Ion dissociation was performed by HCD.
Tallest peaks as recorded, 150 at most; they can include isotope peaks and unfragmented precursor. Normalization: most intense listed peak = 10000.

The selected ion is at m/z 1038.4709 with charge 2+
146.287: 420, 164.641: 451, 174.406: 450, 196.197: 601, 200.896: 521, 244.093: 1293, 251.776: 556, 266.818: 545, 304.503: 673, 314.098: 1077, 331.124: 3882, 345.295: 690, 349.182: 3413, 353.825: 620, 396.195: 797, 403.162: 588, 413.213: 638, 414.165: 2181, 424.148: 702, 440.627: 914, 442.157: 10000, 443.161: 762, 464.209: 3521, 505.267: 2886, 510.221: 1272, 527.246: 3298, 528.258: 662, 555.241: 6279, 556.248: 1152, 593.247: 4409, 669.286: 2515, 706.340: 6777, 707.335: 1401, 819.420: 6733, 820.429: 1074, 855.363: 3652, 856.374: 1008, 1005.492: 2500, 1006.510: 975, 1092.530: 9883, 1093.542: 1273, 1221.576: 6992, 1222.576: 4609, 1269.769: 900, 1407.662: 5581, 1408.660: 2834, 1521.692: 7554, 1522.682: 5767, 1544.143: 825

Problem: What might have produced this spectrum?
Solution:
  [Gln->pyro-Glu]-QSDQINWESWLLEDSSR - firm, 99%

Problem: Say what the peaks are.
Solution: 349.18 (y3) | 464.21 (y4) | 593.25 (y5) | 706.34 (y6) | 819.42 (y7) | 1005.49 (y8) | 1092.53 (y9) | 1221.58 (y10) | 1407.66 (y11) | 1521.69 (y12) | 314.10 (b3) | 442.16 (b4) | 555.24 (b5) | 669.29 (b6) | 855.36 (b7) | 424.15 (b4-H2O) | 414.17 (a4) | 527.25 (a5) | 244.09 (DQ internal) | 331.12 (SDQ internal) | 403.16 (WES internal) | 443.16 (b4+i) | 556.25 (b5+i) | 820.43 (y7+i) | 856.37 (b7+i) | 1093.54 (y9+i) | 1222.58 (y10+i) | 1408.66 (y11+i) | 1522.68 (y12+i)

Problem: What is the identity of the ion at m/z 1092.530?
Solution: The peak at m/z 1092.530 is the ion y9, which here means the last 9 residues (SWLLEDSSR), charge 1+.

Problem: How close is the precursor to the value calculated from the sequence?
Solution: The error is +1.9 ppm, given a calculated m/z of 1038.4689.

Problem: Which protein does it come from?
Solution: Nuclear pore complex protein Nup214 (NUP214, P35658), residues 332 to 348.

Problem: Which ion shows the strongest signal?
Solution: The peak at m/z 442.157 comes from b4, that is, the first 4 residues (QSDQ), charge 1+.